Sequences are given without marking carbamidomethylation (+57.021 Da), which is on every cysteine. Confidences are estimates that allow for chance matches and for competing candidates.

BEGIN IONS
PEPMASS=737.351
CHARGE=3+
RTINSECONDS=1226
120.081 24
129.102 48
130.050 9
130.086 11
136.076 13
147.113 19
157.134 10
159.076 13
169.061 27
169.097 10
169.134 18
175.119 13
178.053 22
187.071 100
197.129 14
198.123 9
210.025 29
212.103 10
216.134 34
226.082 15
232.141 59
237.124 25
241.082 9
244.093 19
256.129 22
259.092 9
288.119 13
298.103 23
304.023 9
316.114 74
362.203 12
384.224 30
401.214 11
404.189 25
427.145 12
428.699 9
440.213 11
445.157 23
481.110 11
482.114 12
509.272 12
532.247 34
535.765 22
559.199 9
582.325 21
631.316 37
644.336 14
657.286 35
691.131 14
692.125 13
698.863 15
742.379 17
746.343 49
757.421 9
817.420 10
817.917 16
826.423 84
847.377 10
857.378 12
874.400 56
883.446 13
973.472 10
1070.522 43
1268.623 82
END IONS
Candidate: (+42.01)-SGEENPASKPTPVQDVQGDGR [secure, 99%]
Elemental formula: C90H144N28O37
Calculated monoisotopic mass: 2209.0247 Da
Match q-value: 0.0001
From protein: Platelet-activating factor acetylhydrolase IB subunit alpha1 (PAFAH1B3, Q15102)
Precursor neutral mass: 2209.031 Da
Order taken from the database: P6-A7, P10-T11, G18-D19
Identified fragments:
| m/z | ion |
|---|---|
| 130.050 | b1 |
| 159.076 | a2 |
| 169.061 | b2-H2O |
| 169.097 | internal-PA |
| 169.134 | internal-PV-CO |
| 175.119 | y1 |
| 187.071 | b2 |
| 197.129 | internal-PV |
| 198.123 | internal-SK-H2O |
| 212.103 | internal-NP |
| 216.134 | internal-SK |
| 226.082 | internal-EN-H2O |
| 232.141 | y2 |
| 241.082 | internal-EE-H2O |
| 244.093 | internal-EN |
| 256.129 | internal-PAS |
| 259.092 | internal-EE |
| 288.119 | a3 |
| 298.103 | b3-H2O |
| 316.114 | b3 |
| 384.224 | internal-PASK |
| 404.189 | y4 |
| 427.145 | b4-H2O |
| 428.699 | y8-H2O 2+ |
| 440.213 | internal-PVQD |
| 445.157 | b4 |
| 532.247 | y5 |
| 535.765 | y10 2+ |
| 559.199 | b5 |
| 582.325 | internal-PASKPT |
| 631.316 | y6 |
| 698.863 | y13 2+ |
| 742.379 | y14 2+ |
| 746.343 | y7 |
| 817.420 | y16-H2O 2+ |
| 817.917 | y16-NH3 2+ |
| 826.423 | y16 2+ |
| 857.378 | y8-NH3 |
| 874.400 | y8 |
| 883.446 | y17 2+ |
| 973.472 | y9 |
| 1070.522 | y10 |
| 1268.623 | y12 |

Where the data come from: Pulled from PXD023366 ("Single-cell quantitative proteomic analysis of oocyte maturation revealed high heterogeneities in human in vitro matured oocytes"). The sample originates from Homo sapiens. The sample: material: oocyte (single cell); time: germinal vesicle stage; treatment: none (immature). The peptides come from proteins digested with trypsin. Instrument: Q Exactive HF, HCD.